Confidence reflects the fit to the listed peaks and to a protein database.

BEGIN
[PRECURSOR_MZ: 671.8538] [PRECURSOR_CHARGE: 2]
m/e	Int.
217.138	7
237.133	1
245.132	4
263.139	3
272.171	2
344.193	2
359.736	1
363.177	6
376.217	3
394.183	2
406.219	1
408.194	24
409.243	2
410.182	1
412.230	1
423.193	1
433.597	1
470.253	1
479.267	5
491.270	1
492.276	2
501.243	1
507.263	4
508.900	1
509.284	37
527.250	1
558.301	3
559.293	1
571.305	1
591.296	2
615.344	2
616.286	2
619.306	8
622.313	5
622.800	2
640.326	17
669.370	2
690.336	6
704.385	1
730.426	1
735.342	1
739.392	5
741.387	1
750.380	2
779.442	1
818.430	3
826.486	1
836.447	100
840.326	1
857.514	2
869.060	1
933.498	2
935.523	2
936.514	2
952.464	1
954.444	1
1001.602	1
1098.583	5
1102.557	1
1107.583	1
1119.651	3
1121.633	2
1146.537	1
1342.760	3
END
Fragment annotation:
| m/z | ion |
|---|---|
| 412.23 | y_4+ |
| 509.28 | y_5+ |
| 640.33 | y_6+ |
| 739.39 | y_7+ |
| 836.45 | y_8+ |
| 935.52 | y_9+ |
| 1098.58 | y_10+ |
| 245.13 | b_2+ |
| 408.19 | b_3+ |
| 507.26 | b_4+ |
| 217.14 | a_2+ |
| 479.27 | a_4+ |
| 263.14 | int YV |
| 363.18 | int PGHA |
| 619.31 | int PVMPGH |
Potential peptides: {"MLYVPVMPGHAK": 0.99}
PTMs: none
Molecular formula: C62H99N15O14S2
Monoisotopic mass: 1341.6937 Da
Backbone bonds with an ion: 7 of 11
Protein: Ubiquitin-like modifier-activating enzyme 6 (UBA6, A0AVT1)
Location: 992-1003
Species: Homo sapiens
Observed mass: 1341.693 Da

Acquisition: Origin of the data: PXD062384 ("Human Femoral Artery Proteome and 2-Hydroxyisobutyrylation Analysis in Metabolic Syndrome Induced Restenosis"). This one is from Homo sapiens. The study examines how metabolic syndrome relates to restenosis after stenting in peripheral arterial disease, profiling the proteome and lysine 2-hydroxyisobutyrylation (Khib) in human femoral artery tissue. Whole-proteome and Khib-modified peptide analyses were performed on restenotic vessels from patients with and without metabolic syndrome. The peptides come from proteins digested with trypsin. Recorded on timsTOF Pro. Peaks come from MaxQuant's processed lists, in which most multiply charged fragments are given as 1+.